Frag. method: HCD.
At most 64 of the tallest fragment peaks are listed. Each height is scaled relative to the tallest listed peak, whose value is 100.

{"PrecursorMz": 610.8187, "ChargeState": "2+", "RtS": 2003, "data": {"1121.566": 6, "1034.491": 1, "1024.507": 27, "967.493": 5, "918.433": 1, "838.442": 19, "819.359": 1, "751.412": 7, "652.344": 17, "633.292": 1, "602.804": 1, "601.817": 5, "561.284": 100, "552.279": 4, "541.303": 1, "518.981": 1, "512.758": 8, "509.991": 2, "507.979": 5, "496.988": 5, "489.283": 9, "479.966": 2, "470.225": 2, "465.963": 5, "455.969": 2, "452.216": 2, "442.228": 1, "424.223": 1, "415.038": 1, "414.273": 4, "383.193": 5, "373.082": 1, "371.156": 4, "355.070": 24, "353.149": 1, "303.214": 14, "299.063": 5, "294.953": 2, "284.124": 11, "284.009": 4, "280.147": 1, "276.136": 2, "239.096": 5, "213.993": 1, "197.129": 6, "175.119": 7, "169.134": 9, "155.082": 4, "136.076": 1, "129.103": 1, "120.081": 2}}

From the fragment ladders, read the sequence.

The 2+ precursor ion, m/z 610.8187, has neutral mass 1219.623 Da.

y ions: C-terminus first, starting mass water plus a proton (19.018):
y1 175.119: +156.101 = R
y2 303.214: +128.095 = K
y(n) 489.283: +186.069 = a gap that fits W, or A + D, or E + G (order open)
y(n) 652.344: +163.061 = Y
y(n) 751.412: +99.068 = V
y(n) 838.442: +87.030 = S
y(n) 967.493: +129.051 = E
y(n) 1024.507: +57.014 = G
y(n) 1121.566: +97.059 = P
Interval from the last y ion to the full peptide (MH+): 99.06 = V

b series read N-terminus first; origin at a proton (1.007):
b2 197.129: +196.122 = a gap that fits P + V (order open)
b(n) 383.193: +186.064 = a gap that fits W, or A + D, or E + G (order open)
b(n) 470.225: +87.032 = S

Partial sequence: VPGESVY(186.069 Da)KR.

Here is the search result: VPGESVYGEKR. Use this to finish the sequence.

The gap of 186.069 is GE, calculated 186.064.
Its calculated mass is 1219.620 Da, and the precursor gives 1219.623.

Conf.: confident
Ion assignments: y10++ 561.284; y9 1024.507; y7 838.442; y5 652.344; y2 303.214; internal PGE 284.124; y4 489.283; a2 169.134; y9++ 512.758; y1 175.119; y6 751.412; b2 197.129; y10 1121.566; precursor-H2O++ 601.817; y8 967.493; b4 383.193; internal PGES 371.156; y10-H2O++ 552.279; internal PG 155.082; b5 470.225; b5-H2O 452.216; internal PGESVY 633.292; a5 442.228; Imm-Y 136.076